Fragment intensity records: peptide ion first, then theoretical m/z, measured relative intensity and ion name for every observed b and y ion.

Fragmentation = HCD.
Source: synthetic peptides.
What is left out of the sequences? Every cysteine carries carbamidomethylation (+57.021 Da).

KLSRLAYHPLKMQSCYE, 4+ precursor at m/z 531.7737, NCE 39
148.060: 9999 "y1", 242.186: 500 "b2", 311.124: 3000 "y2", 335.224: 100 "b6^2", 416.756: 600 "b7^2"
480.283: 500 "b12^3", 485.285: 8700 "b8^2", 522.969: 300 "b13^3", 533.811: 1500 "b9^2", 551.980: 600 "b14^3"
590.353: 3300 "b10^2", 605.324: 300 "b15^3", 654.401: 1000 "b11^2", 669.441: 600 "b6", 719.921: 400 "b12^2"
783.951: 300 "b13^2", 827.466: 200 "b14^2", 832.504: 2199 "b7", 969.563: 3000 "b8", 1179.700: 400 "b10"

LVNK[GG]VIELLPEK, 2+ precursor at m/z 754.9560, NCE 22
147.113: 500 "y1", 213.160: 700 "b2", 327.203: 600 "b3", 373.208: 9999 "y3", 486.292: 2500 "y4"
569.341: 1600 "b4", 591.858: 200 "y9^2", 599.376: 1000 "y5", 648.880: 9198 "y10^2", 668.409: 2400 "b5"
698.414: 1700 "y11^2", 728.419: 2199 "y6", 781.493: 1800 "b6", 841.503: 3999 "y7", 910.536: 900 "b7"
940.571: 2500 "y8", 1023.620: 2199 "b8", 1136.704: 7997 "b9", 1182.709: 1000 "y9", 1296.752: 1600 "y10"
1362.799: 300 "b11"

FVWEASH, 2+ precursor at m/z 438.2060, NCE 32
156.077: 9999 "y1", 243.109: 7201 "y2", 247.144: 1500 "b2", 314.146: 5497 "y3", 315.138: 800 "y5^2"
443.188: 3601 "y4", 629.268: 8598 "y5", 728.336: 600 "y6"

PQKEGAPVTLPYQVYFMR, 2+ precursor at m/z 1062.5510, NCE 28
226.119: 3076 "b2", 354.214: 2307 "b3", 483.256: 2307 "b4", 611.315: 9228 "b6", 616.291: 769 "y4"
807.436: 1538 "b8", 949.995: 4614 "y16^2", 1021.568: 3845 "b10", 1103.534: 6152 "y8", 1216.618: 769 "y9"
1317.666: 2307 "y10", 1513.787: 9999 "y12", 1641.846: 1538 "y14"

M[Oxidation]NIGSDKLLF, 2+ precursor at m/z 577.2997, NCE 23
166.086: 5898 "y1", 262.086: 4899 "b2", 279.170: 3200 "y2", 375.170: 6601 "b3", 381.676: 200 "b7^2"
392.254: 100 "y3", 432.191: 500 "b4", 438.218: 2700 "b8^2", 446.761: 100 "y8^2", 494.760: 7001 "b9^2"
519.223: 200 "b5", 520.349: 300 "y4", 634.250: 400 "b6", 635.376: 500 "y5", 722.408: 900 "y6"
762.345: 1100 "b7", 779.430: 9999 "y7", 875.429: 7099 "b8", 892.514: 2900 "y8", 988.513: 5698 "b9"
1006.557: 600 "y9"

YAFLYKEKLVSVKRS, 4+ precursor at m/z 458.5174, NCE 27
106.050: 500 "y1", 235.108: 1500 "b2", 288.677: 300 "y5^2", 338.211: 300 "y6^2", 382.176: 200 "b3"
390.246: 200 "y3", 394.753: 300 "y7^2", 446.270: 700 "y11^3", 483.964: 1600 "y12^3", 489.314: 200 "y4"
523.322: 600 "y9^2", 532.987: 9999 "y13^3", 556.666: 7299 "y14^3", 576.346: 1100 "y5", 587.369: 800 "y10^2"
668.901: 1600 "y11^2", 675.415: 300 "y6", 725.443: 700 "y12^2"

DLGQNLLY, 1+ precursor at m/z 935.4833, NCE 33
229.118: 4099 "b2", 286.140: 1100 "b3", 295.165: 1100 "y2", 414.198: 2600 "b4", 528.241: 5497 "b5"
641.325: 9999 "b6", 650.351: 300 "y5", 754.409: 1300 "b7"

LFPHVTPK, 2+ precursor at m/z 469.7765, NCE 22
244.166: 200 "y2", 261.160: 2199 "b2", 291.174: 200 "y5^2", 339.700: 9999 "y6^2", 345.213: 200 "y3"
413.235: 700 "y7^2", 444.282: 200 "y4", 581.341: 200 "y5", 678.393: 6601 "y6", 695.388: 100 "b6"
825.462: 100 "y7"